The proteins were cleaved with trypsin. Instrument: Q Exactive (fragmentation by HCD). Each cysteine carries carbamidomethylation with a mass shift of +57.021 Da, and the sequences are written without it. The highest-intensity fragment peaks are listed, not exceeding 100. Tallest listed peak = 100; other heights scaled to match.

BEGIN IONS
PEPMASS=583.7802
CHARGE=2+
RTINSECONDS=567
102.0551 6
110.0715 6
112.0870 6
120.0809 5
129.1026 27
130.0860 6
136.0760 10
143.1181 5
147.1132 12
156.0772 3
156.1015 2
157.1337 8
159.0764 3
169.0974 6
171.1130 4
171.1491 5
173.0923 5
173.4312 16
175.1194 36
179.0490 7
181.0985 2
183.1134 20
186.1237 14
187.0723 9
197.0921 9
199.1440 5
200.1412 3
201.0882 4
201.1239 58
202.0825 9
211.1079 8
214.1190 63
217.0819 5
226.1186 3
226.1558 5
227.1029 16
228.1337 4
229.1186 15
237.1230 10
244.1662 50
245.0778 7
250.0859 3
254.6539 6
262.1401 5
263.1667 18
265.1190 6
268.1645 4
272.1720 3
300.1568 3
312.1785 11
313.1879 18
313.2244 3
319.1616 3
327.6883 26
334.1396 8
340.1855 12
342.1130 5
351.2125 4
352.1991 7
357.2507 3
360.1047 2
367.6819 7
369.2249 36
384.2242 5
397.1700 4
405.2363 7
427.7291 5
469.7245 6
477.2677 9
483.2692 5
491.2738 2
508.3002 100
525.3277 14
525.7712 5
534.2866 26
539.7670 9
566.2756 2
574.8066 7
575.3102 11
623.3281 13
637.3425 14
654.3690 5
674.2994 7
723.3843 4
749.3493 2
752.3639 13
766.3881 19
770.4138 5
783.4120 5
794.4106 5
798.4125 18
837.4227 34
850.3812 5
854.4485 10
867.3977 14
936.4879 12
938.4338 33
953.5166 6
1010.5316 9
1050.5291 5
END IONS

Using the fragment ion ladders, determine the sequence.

The precursor sits at m/z 583.7802 with charge 2+, so the neutral mass is 1165.546 Da.

y ladder, starting at 19.018 for water plus a proton, read from the C-terminus:
y1 175.1194: +156.1016 = R
y2 312.1785: +137.0591 = H
y4 508.3002: +196.1217 = a gap that could be P + V
y5 623.3281: +115.0279 = D
y6 752.3639: +129.0358 = E
y7 867.3977: +115.0338 = D
y8 938.4338: +71.0361 = A
Between the last y ion and the whole peptide (MH+): 228.12 = a gap that could be D + L/I, or E + V

b series from the N-terminal end, starting value H+ (1.007):
b2 229.1186: +228.1113 = a gap that could be D + L/I, or E + V, or M + P
b3 300.1568: +71.0382 = A

The steps fix (228.1113 Da)ADED(196.1217 Da)HR, where a mass stands for residues that they leave open.

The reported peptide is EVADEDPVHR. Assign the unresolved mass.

228.1113 = EV (calculated 228.111)
196.1217 = PV (calculated 196.121)
The whole peptide comes to 1165.536 Da, against 1165.546 measured.

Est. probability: 0.99
What each peak is: {"508.3002": "y4", "201.1239": "a2", "175.1194": "y1", "938.4338": "y8", "229.1186": "b2", "867.3977": "y7", "752.3639": "y6", "623.3281": "y5", "312.1785": "y2", "211.1079": "b2-H2O", "367.6819": "y6-H2O++", "110.0715": "H immonium", "112.0870": "R-NH3 immonium", "102.0551": "a1", "469.7245": "y8++", "397.1700": "b4-H2O", "300.1568": "b3", "360.1047": "internal DED", "491.2738": "y4-NH3"}
Likely interfering peptide: VNVAEERPPR, charge 2, m/z 583.82; its peaks: b2 214.1190, y2 272.1720, b3 313.1879, y3 369.2249, b4 384.2242, y4 525.3277, y5 654.3690, y6 783.4120, b7 798.4125, y7 854.4485, y8 953.5166